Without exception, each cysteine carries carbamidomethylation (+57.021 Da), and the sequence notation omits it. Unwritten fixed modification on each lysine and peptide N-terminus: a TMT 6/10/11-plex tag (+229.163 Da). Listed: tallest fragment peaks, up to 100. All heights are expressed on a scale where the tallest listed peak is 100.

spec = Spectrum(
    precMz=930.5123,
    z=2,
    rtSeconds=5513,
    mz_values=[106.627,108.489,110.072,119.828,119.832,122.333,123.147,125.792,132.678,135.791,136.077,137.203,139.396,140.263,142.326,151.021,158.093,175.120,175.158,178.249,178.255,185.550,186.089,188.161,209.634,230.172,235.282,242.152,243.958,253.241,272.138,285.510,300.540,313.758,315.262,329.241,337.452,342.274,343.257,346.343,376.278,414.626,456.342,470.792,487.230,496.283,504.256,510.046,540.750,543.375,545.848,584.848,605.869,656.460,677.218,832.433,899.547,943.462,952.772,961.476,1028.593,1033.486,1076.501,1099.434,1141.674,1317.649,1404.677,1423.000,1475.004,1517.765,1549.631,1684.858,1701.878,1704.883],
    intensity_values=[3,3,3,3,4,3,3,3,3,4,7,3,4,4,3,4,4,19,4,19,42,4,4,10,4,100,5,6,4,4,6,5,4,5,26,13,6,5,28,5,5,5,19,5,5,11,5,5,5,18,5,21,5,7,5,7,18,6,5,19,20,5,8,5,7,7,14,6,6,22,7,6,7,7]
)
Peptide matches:
#1 ILSLQDEIQSSQNR (confidence 0.99)
Chemical formula: C75[13C]4H135N22[15N]O28 | Precursor mass error: +8.0 ppm | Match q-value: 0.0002 | From protein: Chromosome segregation ATPase-like protein (Dhaf_2035, B8FRF7) | Protein's organism: Desulfitobacterium hafniense | Measured neutral mass: 1859.010 Da
Labelled peaks: {"158.093": "y1-17", "175.120": "y1", "230.172": "whole tag", "272.138": "y2-17", "315.262": "a1", "343.257": "b1", "456.342": "b2", "487.230": "y4-17", "504.256": "y4", "543.375": "b3", "656.460": "b4", "832.433": "y7", "899.547": "b6", "943.462": "y8-18", "961.476": "y8", "1028.593": "b7", "1076.501": "y9", "1141.674": "b8", "1317.649": "y11", "1404.677": "y12", "1517.765": "y13"}

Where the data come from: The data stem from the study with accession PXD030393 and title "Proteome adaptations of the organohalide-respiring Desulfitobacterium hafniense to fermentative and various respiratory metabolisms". Species of origin: Desulfitobacterium hafniense DCB-2. Recorded for this sample: strain: DCB-2; material: cells; extract: OFF-Gel peptide fraction; fraction: 02. Cleavage enzyme: trypsin. Peptides were fragmented with HCD and the spectra were recorded on Orbitrap Fusion Lumos.